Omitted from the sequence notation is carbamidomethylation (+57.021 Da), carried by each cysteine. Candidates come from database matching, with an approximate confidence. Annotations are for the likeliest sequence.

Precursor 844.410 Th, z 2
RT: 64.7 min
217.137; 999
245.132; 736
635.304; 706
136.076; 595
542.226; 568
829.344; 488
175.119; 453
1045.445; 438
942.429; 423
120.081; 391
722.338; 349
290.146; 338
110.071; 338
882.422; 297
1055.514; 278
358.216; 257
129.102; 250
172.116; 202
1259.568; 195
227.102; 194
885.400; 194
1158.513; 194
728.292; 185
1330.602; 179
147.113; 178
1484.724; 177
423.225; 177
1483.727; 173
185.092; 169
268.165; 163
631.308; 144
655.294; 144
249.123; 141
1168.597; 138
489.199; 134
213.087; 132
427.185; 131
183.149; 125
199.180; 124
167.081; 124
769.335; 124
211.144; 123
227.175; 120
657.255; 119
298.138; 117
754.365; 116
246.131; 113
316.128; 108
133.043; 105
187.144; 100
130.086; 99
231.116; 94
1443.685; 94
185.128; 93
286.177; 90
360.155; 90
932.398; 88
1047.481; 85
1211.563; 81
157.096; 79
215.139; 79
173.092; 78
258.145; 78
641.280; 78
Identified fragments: 217.137 is a(2) | 245.132 is b(2) | 635.304 is y(5) | 136.076 is imm(Y) | 120.081 is imm(F) | 722.338 is y(6) | 358.216 is b(3) | 129.102 is y(1)-H2O | 1259.568 is y(10) | 885.400 is y(7) | 1158.513 is y(9) | 1330.602 is y(11) | 147.113 is y(1) | 423.225 is y(3) | 185.092 is int(SP) | 268.165 is int(LAT-H2O) | 489.199 is int(PDFE) | 213.087 is int(PD) | 199.180 is int(LL-CO) | 167.081 is int(SP-H2O) | 227.175 is int(LL) | 133.043 is imm(C(cam)) | 187.144 is int(TL-CO) | 130.086 is y(1)-NH3 | 1443.685 is y(12) | 185.128 is int(LA) | 286.177 is int(LAT) | 360.155 is int(PDF) | 157.096 is int(SP-CO) | 215.139 is int(TL) | 173.092 is int(AT) | 258.145 is y(2)-H2O
What it could be:
1) MLLATLCYSPDFEK (secure, 99%)
Modifications: only the fixed ones; Bond coverage: 9 of 13; Order not shown by the fragments: M1-L2, L6-C7, P10-D11, F12-E13
Looks chimeric with: LPEAEDVQYPSMLLLTADHDDR (3+, m/z 843.40): 175.119 is y(1) | 211.144 is b(2) | 290.146 is y(2) | 655.294 is b(6) | 657.255 is y(5) | 728.292 is y(6) | 754.365 is b(7) | 829.344 is y(7) | 882.422 is b(8) | 942.429 is y(8) | 1055.514 is y(9) | 1168.597 is y(10) | 1483.727 is y(13)

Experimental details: Sample organism: Oryctolagus cuniculus. Experimental condition: material: brain-derived extracellular vesicles. Proteolytic enzyme: trypsin. Instrument = Orbitrap Exploris 240.